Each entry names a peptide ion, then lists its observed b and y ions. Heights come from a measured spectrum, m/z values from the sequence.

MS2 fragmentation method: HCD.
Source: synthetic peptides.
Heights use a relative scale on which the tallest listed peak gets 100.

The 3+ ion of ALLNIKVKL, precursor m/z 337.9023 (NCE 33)
132.10 : 65 [y1]
185.13 : 29 [b2]
260.20 : 100 [y2]
357.75 : 28 [y6^2]
359.27 : 48 [y3]
414.29 : 14 [y7^2]
487.36 : 84 [y4]
600.44 : 47 [y5]
714.49 : 91 [y6]

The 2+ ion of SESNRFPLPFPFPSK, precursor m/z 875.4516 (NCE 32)
147.11 : 10 [y1]
217.08 : 2 [b2]
234.14 : 14 [y2]
304.11 : 1 [b3]
331.20 : 100 [y3]
409.69 : 2 [b7^2]
466.24 : 4 [b8^2]
478.27 : 6 [y4]
514.76 : 10 [b9^2]
574.26 : 8 [b5]
575.32 : 36 [y5]
588.30 : 8 [b10^2]
636.82 : 5 [b11^2]
666.88 : 1 [y11^2]
710.36 : 2 [b12^2]
721.33 : 7 [b6]
722.39 : 4 [y6]
723.90 : 1 [y12^2]
758.88 : 1 [b13^2]
767.41 : 6 [y13^2]
802.40 : 1 [b14^2]
818.38 : 2 [b7]
819.44 : 15 [y7]
831.94 : 1 [y14^2]
931.46 : 33 [b8]
1028.52 : 4 [b9]
1029.58 : 6 [y9]
1175.58 : 47 [b10]
1272.64 : 1 [b11]
1332.75 : 1 [y11]
1419.71 : 29 [b12]
1533.82 : 1 [y13]
1603.79 : 1 [b14]

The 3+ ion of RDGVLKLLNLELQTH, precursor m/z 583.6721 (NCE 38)
156.08 : 100 [y1]
257.12 : 53 [y2]
272.14 : 7 [b2]
329.16 : 3 [b3]
335.21 : 3 [b6^2]
370.70 : 1 [y6^2]
385.18 : 15 [y3]
391.75 : 49 [b7^2]
428.23 : 30 [b4]
448.29 : 17 [b8^2]
484.26 : 2 [y8^2]
498.27 : 22 [y4]
505.31 : 5 [b9^2]
541.31 : 76 [b5]
561.85 : 4 [b10^2]
626.37 : 5 [b11^2]
627.31 : 16 [y5]
669.40 : 56 [b6]
682.92 : 3 [b12^2]
739.44 : 1 [y13^2]
740.39 : 12 [y6]
746.95 : 1 [b13^2]
782.49 : 14 [b7]
854.44 : 12 [y7]
895.57 : 5 [b8]
967.52 : 6 [y8]
1009.62 : 2 [b9]
1080.60 : 2 [y9]
1122.70 : 1 [b10]
1251.74 : 2 [b11]
1364.83 : 1 [b12]

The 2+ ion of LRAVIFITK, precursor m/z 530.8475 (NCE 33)
147.11 : 34 [y1]
248.16 : 54 [y2]
270.19 : 3 [b2]
350.73 : 3 [b6^2]
361.24 : 6 [y3]
440.30 : 7 [b4]
457.79 : 3 [b8^2]
508.31 : 4 [y4]
553.38 : 35 [b5]
621.40 : 1 [y5]
700.45 : 100 [b6]
720.47 : 1 [y6]
791.50 : 5 [y7]
813.53 : 59 [b7]
914.58 : 19 [b8]

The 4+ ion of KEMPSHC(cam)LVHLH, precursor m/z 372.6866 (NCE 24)
136.08 : 1 [y3^3]
156.08 : 70 [y1]
203.61 : 25 [y3^2]
253.15 : 4 [y4^2]
258.14 : 3 [b2]
269.16 : 34 [y2]
287.14 : 1 [b5^2]
305.83 : 37 [y7^3]
309.69 : 3 [y5^2]
355.67 : 5 [b6^2]
361.51 : 3 [b9^3]
367.19 : 87 [y9^3]
389.19 : 22 [b3]
389.71 : 46 [y6^2]
406.22 : 57 [y3]
410.87 : 18 [y10^3]
435.68 : 16 [b7^2]
453.88 : 4 [y11^3]
458.23 : 70 [y7^2]
486.24 : 4 [b4]
492.23 : 20 [b8^2]
501.75 : 25 [y8^2]
505.29 : 15 [y4]
541.76 : 8 [b9^2]
550.28 : 100 [y9^2]
573.27 : 4 [b5]
610.29 : 1 [b10^2]
615.80 : 3 [y10^2]
618.37 : 5 [y5]
710.33 : 1 [b6]
778.40 : 9 [y6]
915.46 : 1 [y7]

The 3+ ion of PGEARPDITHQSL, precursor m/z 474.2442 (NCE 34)
110.07 : 100 [imm(H)]
132.10 : 17 [y1]
155.08 : 11 [b2]
219.13 : 16 [y2]
256.13 : 5 [b5^2]
284.12 : 4 [b3]
347.19 : 5 [y3]
355.16 : 1 [b4]
362.17 : 14 [b7^2]
418.72 : 5 [b8^2]
455.74 : 1 [y8^2]
469.24 : 16 [b9^2]
484.25 : 4 [y4]
511.26 : 4 [b5]
537.77 : 14 [b10^2]
585.30 : 2 [y5]
601.80 : 3 [b11^2]
633.83 : 2 [y11^2]
645.32 : 2 [b12^2]
662.34 : 11 [y12^2]
698.38 : 1 [y6]
723.34 : 10 [b7]
813.41 : 1 [y7]
836.43 : 6 [b8]
910.46 : 3 [y8]
937.47 : 20 [b9]
1074.53 : 2 [b10]

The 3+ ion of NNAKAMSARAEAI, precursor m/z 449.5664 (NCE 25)
132.10 : 61 [y1]
203.14 : 14 [y2]
300.13 : 7 [b3]
524.28 : 41 [y10^2]
572.78 : 50 [b11^2]
608.30 : 100 [b12^2]
848.43 : 16 [y8]

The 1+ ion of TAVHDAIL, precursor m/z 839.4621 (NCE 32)
173.09 : 8 [b2]
272.16 : 2 [b3]
409.22 : 43 [b4]
524.25 : 67 [b5]
568.31 : 33 [y5]
595.28 : 100 [b6]
667.38 : 4 [y6]
708.37 : 40 [b7]

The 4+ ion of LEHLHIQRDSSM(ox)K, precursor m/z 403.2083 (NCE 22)
147.11 : 2 [y1]
243.13 : 10 [b2]
315.67 : 5 [b5^2]
327.50 : 3 [y8^3]
370.17 : 1 [y6^2]
372.21 : 1 [b6^2]
373.19 : 4 [y9^3]
380.19 : 5 [b3]
381.54 : 2 [b9^3]
410.88 : 7 [y10^3]
434.20 : 8 [y7^2]
439.56 : 1 [b11^3]
456.57 : 100 [y11^3]
468.21 : 3 [y4]
488.57 : 3 [b12^3]
490.75 : 18 [y8^2]
499.58 : 81 [y12^3]
559.27 : 15 [y9^2]
583.24 : 1 [y5]
615.82 : 11 [y10^2]
630.34 : 3 [b5]
658.84 : 1 [b11^2]

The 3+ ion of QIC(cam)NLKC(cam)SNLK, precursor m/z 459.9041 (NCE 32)
147.11 : 52 [y1]
242.15 : 6 [b2]
260.20 : 18 [y2]
311.15 : 3 [y5^2]
374.24 : 9 [y3]
375.20 : 23 [y6^2]
431.74 : 18 [y7^2]
461.27 : 27 [y4]
488.77 : 32 [y8^2]
568.78 : 100 [y9^2]
616.30 : 4 [b10^2]
621.30 : 94 [y5]
625.32 : 10 [y10^2]
749.40 : 37 [y6]
862.48 : 12 [y7]
976.52 : 5 [y8]
1136.56 : 1 [y9]

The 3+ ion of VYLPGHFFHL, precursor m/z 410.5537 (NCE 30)
132.10 : 32 [y1]
263.14 : 13 [b2]
269.16 : 19 [y2]
350.68 : 21 [y5^2]
379.19 : 9 [y6^2]
416.23 : 11 [y3]
427.72 : 100 [y7^2]
484.26 : 11 [y8^2]
563.30 : 12 [y4]
700.36 : 10 [y5]
757.38 : 20 [y6]
854.43 : 43 [y7]

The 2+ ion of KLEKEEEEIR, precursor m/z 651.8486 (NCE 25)
175.12 : 16 [y1]
242.19 : 17 [b2]
288.20 : 100 [y2]
371.23 : 24 [b3]
417.25 : 10 [y3]
466.74 : 8 [y7^2]
499.32 : 26 [b4]
531.26 : 27 [y8^2]
546.29 : 15 [y4]
587.80 : 94 [y9^2]
628.37 : 9 [b5]
675.33 : 25 [y5]
757.41 : 10 [b6]
804.37 : 53 [y6]
886.45 : 8 [b7]
932.47 : 52 [y7]
1015.49 : 69 [b8]
1061.51 : 81 [y8]
1128.58 : 10 [b9]
1174.59 : 42 [y9]

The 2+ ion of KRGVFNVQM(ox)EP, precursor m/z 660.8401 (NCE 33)
116.07 : 100 [y1]
245.11 : 10 [y2]
285.20 : 8 [b2]
392.15 : 21 [y3]
401.24 : 12 [b7^2]
441.29 : 11 [b4]
465.27 : 44 [b8^2]
538.79 : 50 [b9^2]
588.36 : 14 [b5]
603.31 : 44 [b10^2]
702.40 : 33 [b6]
801.47 : 56 [b7]
929.53 : 74 [b8]
1076.57 : 14 [b9]
1205.61 : 13 [b10]

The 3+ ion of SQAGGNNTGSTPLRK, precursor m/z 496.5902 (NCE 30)
147.11 : 9 [y1]
216.10 : 51 [b2]
287.14 : 7 [b3]
303.21 : 2 [y2]
307.70 : 2 [y5^2]
379.73 : 3 [y7^2]
430.25 : 3 [y8^2]
513.35 : 21 [y4]
515.22 : 4 [b6]
544.30 : 3 [y10^2]
572.81 : 11 [y11^2]
601.32 : 44 [y12^2]
614.40 : 7 [y5]
636.84 : 100 [y13^2]
701.43 : 8 [y6]
758.45 : 26 [y7]
859.50 : 10 [y8]